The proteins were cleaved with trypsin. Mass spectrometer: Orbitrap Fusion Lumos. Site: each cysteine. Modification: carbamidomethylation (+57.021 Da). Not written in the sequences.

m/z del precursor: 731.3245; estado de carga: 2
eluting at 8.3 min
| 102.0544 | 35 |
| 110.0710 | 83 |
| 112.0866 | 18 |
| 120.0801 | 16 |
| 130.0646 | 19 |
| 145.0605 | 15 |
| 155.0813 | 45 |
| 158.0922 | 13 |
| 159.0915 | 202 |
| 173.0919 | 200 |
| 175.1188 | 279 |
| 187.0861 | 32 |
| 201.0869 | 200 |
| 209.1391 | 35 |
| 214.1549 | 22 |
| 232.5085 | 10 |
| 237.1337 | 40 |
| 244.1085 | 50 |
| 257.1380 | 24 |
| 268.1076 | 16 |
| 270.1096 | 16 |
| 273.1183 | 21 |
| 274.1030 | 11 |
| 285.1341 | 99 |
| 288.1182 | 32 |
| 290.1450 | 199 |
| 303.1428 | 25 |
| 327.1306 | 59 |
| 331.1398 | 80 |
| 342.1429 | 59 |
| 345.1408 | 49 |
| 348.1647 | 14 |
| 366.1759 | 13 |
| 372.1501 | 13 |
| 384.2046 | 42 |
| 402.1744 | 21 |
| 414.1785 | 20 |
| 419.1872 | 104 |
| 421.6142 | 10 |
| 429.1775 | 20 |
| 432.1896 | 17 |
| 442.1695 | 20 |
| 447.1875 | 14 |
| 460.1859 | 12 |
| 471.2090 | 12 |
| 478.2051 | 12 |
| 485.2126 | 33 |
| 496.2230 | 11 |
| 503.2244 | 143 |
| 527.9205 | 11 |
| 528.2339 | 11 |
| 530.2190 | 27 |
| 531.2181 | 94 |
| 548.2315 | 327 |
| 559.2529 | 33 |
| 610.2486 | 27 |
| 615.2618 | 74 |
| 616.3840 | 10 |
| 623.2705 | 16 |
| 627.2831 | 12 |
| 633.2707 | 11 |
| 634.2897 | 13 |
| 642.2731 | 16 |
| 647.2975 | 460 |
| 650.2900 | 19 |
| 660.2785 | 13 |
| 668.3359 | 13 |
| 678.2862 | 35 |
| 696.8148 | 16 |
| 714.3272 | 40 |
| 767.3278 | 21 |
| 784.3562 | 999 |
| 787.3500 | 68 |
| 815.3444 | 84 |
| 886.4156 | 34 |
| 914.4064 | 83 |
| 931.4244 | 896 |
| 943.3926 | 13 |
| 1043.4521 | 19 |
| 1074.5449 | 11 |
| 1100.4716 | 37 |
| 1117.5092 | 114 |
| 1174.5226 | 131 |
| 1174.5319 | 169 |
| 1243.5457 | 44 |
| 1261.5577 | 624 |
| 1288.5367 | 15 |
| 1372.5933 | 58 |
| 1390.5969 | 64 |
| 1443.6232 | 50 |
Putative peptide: AESGWFHVEEDR
Certainty: high, 99%
PTMs: none | Calculated monoisotopic mass: 1460.6321 Da | Precursor mass error: +1.6 ppm | Bonds covered: 11 of 11 | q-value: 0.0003 | Measured neutral mass: 1460.634 Da | Order taken from the database: none
Peak assignments:
y1 +R	175.12
y2 +D	290.15
y3 +E	419.19
y4 +E	548.23
y5 +V	647.30
y6 +H	784.36
y7 +F	931.42
y8 +W	1117.51
y8++	559.25
y9 +G	1174.53
y10 +S	1261.56
y11 +E	1390.60
b2 +AE	201.09
b3 +S	288.12
b4 +G	345.14
b5 +W	531.22
b6 +F	678.29
b7 +H	815.34
b8 +V	914.41
b9 +E	1043.45
y1-NH3	158.09
y2-NH3	273.12
y4-H2O	530.22
y6-NH3	767.33
y8-NH3	1100.47
y10-H2O	1243.55
y11-H2O	1372.59
b3-H2O	270.11
b4-H2O	327.13
b6-H2O	660.28
a2	173.09
a5	503.22
a6	650.29
a7	787.35
a8	886.42
int SG	145.06
int HV-CO	209.14
int HV	237.13
int GW	244.11
int FH-CO	257.14
int ESG	274.10
int FH	285.13
int SGW	331.14
int HVE-H2O	348.16
int HVE	366.18
int FHV	384.20
int WFH	471.21
int SGWF	478.21
int GWFH	528.23
immonium E	102.05
immonium H	110.07
immonium R-NH3	112.09
immonium F	120.08
immonium W	159.09